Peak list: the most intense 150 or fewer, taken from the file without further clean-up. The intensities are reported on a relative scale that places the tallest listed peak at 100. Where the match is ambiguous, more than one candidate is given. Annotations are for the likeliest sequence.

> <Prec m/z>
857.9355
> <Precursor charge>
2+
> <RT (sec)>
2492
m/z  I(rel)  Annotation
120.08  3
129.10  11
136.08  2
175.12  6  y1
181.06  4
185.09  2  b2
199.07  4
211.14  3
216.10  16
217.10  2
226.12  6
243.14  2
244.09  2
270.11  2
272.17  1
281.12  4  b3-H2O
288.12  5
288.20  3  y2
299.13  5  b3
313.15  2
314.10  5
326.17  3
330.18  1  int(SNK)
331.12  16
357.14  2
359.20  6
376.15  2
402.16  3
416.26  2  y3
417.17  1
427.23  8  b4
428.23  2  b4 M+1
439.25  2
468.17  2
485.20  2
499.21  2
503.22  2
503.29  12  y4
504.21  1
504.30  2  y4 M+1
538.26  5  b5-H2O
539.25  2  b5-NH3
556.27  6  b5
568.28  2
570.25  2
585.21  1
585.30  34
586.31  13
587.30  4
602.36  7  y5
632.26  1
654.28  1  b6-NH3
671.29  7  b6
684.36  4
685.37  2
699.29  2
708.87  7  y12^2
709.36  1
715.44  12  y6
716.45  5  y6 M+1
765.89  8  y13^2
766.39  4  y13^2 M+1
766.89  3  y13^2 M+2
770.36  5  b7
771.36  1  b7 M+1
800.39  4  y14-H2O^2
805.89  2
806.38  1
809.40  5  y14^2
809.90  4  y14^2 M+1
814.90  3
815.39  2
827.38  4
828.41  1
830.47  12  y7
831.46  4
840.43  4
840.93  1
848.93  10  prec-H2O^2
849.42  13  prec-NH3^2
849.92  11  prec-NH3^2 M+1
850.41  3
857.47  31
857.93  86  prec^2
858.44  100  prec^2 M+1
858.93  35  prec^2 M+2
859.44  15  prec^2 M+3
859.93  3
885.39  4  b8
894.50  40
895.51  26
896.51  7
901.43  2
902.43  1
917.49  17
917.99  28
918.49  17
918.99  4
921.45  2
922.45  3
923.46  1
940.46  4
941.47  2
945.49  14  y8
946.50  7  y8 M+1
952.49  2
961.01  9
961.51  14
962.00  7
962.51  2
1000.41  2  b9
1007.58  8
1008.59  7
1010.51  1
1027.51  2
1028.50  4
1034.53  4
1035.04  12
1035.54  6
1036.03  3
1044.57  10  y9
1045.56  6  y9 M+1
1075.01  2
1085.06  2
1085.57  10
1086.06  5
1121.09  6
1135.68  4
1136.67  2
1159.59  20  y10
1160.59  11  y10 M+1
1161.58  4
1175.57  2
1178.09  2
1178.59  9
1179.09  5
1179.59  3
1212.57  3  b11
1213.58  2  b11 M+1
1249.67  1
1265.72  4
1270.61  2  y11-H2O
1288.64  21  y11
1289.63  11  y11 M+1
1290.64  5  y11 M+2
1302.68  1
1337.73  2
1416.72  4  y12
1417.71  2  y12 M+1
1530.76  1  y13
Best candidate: PSNKEDVDDLVSQLR - 99%
PTMs: none | Monoisotopic mass: 1713.8533 Da | Error: +1.8 ppm | Explained intensity: 51% | Bonds covered: 14 of 14 | From protein: Nucleoprotein TPR (TPR, P12270) | Precursor neutral mass: 1713.856 Da | Order taken from the database: none

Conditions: The sample was sourced from Homo sapiens. Fragmented by HCD.